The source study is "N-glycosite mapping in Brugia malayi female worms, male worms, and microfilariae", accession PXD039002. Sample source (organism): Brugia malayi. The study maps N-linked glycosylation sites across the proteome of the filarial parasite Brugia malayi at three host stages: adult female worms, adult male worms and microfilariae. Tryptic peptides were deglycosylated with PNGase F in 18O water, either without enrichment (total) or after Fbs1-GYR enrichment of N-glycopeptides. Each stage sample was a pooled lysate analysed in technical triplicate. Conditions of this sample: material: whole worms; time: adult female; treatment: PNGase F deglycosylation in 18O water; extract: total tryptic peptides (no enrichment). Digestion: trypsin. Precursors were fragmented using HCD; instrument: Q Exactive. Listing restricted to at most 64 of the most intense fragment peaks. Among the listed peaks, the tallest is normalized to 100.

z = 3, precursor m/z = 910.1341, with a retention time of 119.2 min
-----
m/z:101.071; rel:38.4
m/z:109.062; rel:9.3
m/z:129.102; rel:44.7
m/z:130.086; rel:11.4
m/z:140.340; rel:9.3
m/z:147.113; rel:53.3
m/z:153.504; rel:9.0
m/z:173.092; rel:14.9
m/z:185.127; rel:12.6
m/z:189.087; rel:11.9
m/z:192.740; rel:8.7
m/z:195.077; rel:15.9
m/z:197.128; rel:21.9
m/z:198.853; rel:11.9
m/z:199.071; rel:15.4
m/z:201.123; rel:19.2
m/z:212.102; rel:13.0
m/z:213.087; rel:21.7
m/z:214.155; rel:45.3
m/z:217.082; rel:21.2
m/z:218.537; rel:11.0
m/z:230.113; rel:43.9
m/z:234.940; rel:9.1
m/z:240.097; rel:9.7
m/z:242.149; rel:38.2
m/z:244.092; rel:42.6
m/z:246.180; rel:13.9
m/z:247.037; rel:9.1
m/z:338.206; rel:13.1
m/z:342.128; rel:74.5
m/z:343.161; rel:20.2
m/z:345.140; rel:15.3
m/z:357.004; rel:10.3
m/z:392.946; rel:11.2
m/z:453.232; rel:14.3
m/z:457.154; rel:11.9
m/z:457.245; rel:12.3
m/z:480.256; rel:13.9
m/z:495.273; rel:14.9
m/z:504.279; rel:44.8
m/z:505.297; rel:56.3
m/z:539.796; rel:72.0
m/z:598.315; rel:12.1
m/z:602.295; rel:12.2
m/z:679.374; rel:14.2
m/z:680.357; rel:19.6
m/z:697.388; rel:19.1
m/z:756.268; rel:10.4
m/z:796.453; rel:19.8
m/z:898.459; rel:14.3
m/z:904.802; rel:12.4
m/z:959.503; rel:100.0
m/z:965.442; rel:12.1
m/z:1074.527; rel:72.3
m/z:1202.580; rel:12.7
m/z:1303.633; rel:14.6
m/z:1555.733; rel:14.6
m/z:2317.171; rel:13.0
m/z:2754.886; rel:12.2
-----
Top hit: QLIDQVVQTALSETQDPEDISATVK (strong, 90%)
Mass error: -0.4 ppm; Bond coverage: 11 of 24; Taxon: Brugia malayi; Order not shown by the fragments: Q1-L2, I3-Q5, Q8-E13, P17-I20, S21-T23
Identified fragments:
-----
m/z:101.071; rel:38.4; annotation:a1
m/z:109.062; rel:9.3; annotation:?
m/z:129.102; rel:44.7; annotation:y1-18
m/z:130.086; rel:11.4; annotation:y1-17
m/z:140.340; rel:9.3; annotation:?
m/z:147.113; rel:53.3; annotation:y1
m/z:153.504; rel:9.0; annotation:?
m/z:173.092; rel:14.9; annotation:int(TA)
m/z:185.127; rel:12.6; annotation:int(AL)
m/z:189.087; rel:11.9; annotation:int(SE-28)
m/z:192.740; rel:8.7; annotation:?
m/z:195.077; rel:15.9; annotation:?
m/z:197.128; rel:21.9; annotation:?
m/z:198.853; rel:11.9; annotation:?
m/z:199.071; rel:15.4; annotation:int(SE-18)
m/z:201.123; rel:19.2; annotation:y4-17^2+
m/z:212.102; rel:13.0; annotation:int(QT-18)
m/z:213.087; rel:21.7; annotation:int(DP)
m/z:214.155; rel:45.3; annotation:a2
m/z:217.082; rel:21.2; annotation:int(SE)
m/z:218.537; rel:11.0; annotation:?
m/z:230.113; rel:43.9; annotation:int(QT)
m/z:234.940; rel:9.1; annotation:?
m/z:240.097; rel:9.7; annotation:?
m/z:242.149; rel:38.2; annotation:b2
m/z:244.092; rel:42.6; annotation:int(DQ)
m/z:246.180; rel:13.9; annotation:y2
m/z:247.037; rel:9.1; annotation:?
m/z:338.206; rel:13.1; annotation:b3-17
m/z:342.128; rel:74.5; annotation:int(DPE)
m/z:343.161; rel:20.2; annotation:int(DQV)
m/z:345.140; rel:15.3; annotation:int(TQD)
m/z:357.004; rel:10.3; annotation:?
m/z:392.946; rel:11.2; annotation:?
m/z:453.232; rel:14.3; annotation:b4-17
m/z:457.154; rel:11.9; annotation:int(DPED)
m/z:457.245; rel:12.3; annotation:?
m/z:480.256; rel:13.9; annotation:y9^2+
m/z:495.273; rel:14.9; annotation:?
m/z:504.279; rel:44.8; annotation:?
m/z:505.297; rel:56.3; annotation:y5
m/z:539.796; rel:72.0; annotation:?
m/z:598.315; rel:12.1; annotation:b5
m/z:602.295; rel:12.2; annotation:?
m/z:679.374; rel:14.2; annotation:b6-18
m/z:680.357; rel:19.6; annotation:b6-17
m/z:697.388; rel:19.1; annotation:b6
m/z:756.268; rel:10.4; annotation:?
m/z:796.453; rel:19.8; annotation:b7
m/z:898.459; rel:14.3; annotation:?
m/z:904.802; rel:12.4; annotation:?
m/z:959.503; rel:100.0; annotation:y9
m/z:965.442; rel:12.1; annotation:?
m/z:1074.527; rel:72.3; annotation:y10
m/z:1202.580; rel:12.7; annotation:y11
m/z:1303.633; rel:14.6; annotation:y12
m/z:1555.733; rel:14.6; annotation:?
m/z:2317.171; rel:13.0; annotation:?
m/z:2754.886; rel:12.2; annotation:?
-----